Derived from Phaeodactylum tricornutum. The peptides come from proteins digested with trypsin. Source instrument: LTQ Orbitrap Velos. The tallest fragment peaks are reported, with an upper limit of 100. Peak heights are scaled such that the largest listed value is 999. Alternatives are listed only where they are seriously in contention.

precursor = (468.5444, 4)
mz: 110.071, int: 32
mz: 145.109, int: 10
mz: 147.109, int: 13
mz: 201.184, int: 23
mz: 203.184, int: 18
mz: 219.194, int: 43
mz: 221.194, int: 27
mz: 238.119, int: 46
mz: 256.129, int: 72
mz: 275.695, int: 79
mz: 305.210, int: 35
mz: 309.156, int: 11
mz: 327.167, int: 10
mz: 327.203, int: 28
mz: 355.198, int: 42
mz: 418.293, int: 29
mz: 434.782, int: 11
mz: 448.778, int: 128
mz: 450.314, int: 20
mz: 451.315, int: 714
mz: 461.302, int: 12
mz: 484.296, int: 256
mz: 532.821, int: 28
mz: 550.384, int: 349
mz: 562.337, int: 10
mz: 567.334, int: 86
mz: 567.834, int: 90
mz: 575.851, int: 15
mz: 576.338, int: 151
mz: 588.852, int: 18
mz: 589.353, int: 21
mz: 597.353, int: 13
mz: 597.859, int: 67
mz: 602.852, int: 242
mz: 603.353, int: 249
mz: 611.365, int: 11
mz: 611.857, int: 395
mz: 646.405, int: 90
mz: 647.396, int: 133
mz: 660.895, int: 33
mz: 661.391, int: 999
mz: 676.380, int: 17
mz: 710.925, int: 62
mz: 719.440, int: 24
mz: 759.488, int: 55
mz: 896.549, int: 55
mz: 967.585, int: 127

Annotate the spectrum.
{"imm(H)": 110.071, "APS-H2O internal": 238.119, "APS internal": 256.129, "y2 2+": 275.695, "whole tag": 305.210, "APSA internal": 327.167, "PSAV internal": 355.198, "b1": 418.293, "b5 2+": 448.778, "y1": 451.315, "b6 2+": 484.296, "b7 2+": 532.821, "y2": 550.384, "b8-H2O 2+": 567.334, "b8-H2O 2+ 13C": 567.834, "b8 2+": 576.338, "b9-H2O 2+": 602.852, "b9-H2O 2+ 13C": 603.353, "b9 2+": 611.857, "b3": 646.405, "b10 2+": 661.391, "b11 2+": 710.925, "b4": 759.488, "b5": 896.549, "b6": 967.585}

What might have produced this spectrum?
1. (+304.21)-LIDLHAPSAVVK(+304.21) (99%)